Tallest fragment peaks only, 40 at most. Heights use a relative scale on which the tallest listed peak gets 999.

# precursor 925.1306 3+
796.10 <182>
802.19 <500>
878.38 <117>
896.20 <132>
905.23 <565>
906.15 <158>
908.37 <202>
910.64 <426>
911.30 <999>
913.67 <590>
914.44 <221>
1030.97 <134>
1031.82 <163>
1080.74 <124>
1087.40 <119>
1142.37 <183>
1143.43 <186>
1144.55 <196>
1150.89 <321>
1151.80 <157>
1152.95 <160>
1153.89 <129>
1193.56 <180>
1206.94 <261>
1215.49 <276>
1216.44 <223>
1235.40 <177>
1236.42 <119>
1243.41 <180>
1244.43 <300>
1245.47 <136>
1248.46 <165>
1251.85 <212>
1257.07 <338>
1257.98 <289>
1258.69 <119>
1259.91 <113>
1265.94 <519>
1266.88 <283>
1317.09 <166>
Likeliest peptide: not identified
Precursor neutral mass: 2772.370 Da

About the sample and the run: The material is from Bacillus subtilis subsp. subtilis str. 168. Sample details: strain: 168 trp+; material: cells; extract: Lys-C digest; method: LTQ Orbitrap Elite, CID. MS/MS fragmentation: CID. Fragments were measured at unit resolution, so match them within 0.5 m/z.